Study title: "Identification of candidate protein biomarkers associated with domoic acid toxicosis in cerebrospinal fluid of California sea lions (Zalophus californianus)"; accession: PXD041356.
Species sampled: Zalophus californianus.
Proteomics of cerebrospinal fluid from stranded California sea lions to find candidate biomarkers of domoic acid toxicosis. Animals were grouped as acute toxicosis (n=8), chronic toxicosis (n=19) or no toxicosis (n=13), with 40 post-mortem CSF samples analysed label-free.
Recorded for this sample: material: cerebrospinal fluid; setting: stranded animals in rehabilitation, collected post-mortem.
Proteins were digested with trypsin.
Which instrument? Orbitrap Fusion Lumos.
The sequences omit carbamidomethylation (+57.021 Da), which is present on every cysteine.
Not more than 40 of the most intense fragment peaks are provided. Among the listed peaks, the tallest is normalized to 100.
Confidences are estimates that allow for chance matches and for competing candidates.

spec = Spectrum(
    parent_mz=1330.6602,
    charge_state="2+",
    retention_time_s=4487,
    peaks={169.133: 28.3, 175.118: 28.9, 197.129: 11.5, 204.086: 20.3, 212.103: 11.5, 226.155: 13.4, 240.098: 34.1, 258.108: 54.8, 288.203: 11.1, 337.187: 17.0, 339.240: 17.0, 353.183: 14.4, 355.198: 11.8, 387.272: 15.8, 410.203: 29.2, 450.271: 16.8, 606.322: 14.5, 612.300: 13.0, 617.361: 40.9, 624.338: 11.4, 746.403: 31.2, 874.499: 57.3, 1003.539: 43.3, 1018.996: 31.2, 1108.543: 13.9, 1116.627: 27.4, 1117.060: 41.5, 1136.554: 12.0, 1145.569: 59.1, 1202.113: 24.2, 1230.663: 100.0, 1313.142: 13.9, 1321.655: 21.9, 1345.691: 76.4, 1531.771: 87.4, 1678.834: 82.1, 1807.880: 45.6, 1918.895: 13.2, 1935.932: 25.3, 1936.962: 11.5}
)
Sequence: EQIGPVTQEFWDNLEKETEVLR [90%]
Mods: none
Elemental formula: C118H182N30O40
Theoretical neutral mass: 2659.3130 Da
Error: -2.7 ppm
Share of listed intensity explained: 88%
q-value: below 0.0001
Source protein: Apolipoprotein A-I (APOA1, A0A6J2BWZ3)
Protein positions: 85-106
Measured neutral mass: 2659.306 Da
Fragment matches: y10 1230.663, y12 1531.771, y13 1678.834, y11 1345.691, y19 2+ 1145.569, y7 874.499, b2 258.108, y14 1807.880, y8 1003.539, y18 2+ 1117.060, y5 617.361, b2-H2O 240.098, y6 746.403, y16 2+ 1018.996, b4-H2O 410.203, y1 175.118, int(PV-CO) 169.133, y9 1116.627, y15 1935.932, y20 2+ 1202.113, precursor-H2O 2+ 1321.655, y3 387.272, b6-H2O 606.322, b3-H2O 353.183, y18-NH3 2+ 1108.543, y19-H2O 2+ 1136.554, int(GPVT) 355.198, int(PV) 197.129, b6 624.338, y2 288.203